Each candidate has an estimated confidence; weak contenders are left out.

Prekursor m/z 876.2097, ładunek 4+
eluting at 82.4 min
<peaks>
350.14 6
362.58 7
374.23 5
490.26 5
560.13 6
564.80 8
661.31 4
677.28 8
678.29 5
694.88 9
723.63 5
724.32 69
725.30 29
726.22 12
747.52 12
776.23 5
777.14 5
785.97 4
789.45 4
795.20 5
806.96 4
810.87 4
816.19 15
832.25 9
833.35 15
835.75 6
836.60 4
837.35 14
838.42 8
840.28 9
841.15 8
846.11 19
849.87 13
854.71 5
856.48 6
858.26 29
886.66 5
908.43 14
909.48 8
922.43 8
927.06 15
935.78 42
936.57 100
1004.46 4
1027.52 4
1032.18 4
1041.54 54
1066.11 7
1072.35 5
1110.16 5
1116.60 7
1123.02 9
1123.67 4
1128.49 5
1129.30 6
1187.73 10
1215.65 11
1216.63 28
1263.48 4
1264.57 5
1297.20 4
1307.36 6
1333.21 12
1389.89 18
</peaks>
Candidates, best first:
* (tmtpro)-TTGIVLDSGDGVTHNVPIYEGYALPHAIMR as its M+1 isotope: leaning
Measured neutral mass: 3500.810 Da (M+1 peak)
Assignments:
- 490.26: y4+
- 564.80: y10++
- 677.28: b4+
- 694.88: y18+++
- 724.32: y6+
- 725.30: y6+ M+1
- 776.23: b5+
- 816.19: y14++
- 833.35: y23+++
- 837.35: y7+
- 838.42: y7+ M+1
- 886.66: b15++
- 908.43: y8+
- 909.48: y8+ M+1
- 922.43: y16++
- 927.06: b16-H2O++
- 935.78: b16++
- 1004.46: b7+
- 1041.54: y18++ or b18++
- 1123.02: b19++
- 1128.49: y10+
- 1215.65: b21++
- 1263.48: b10+
- 1297.20: b22++

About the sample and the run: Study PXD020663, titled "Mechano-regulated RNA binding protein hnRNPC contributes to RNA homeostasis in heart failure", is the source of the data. The biological material was derived from Homo sapiens. The protein sample was treated with trypsin for digestion. The spectra come from Orbitrap Fusion Lumos, and fragmentation was by CID. The fragment scans are low resolution (about ±0.5 m/z).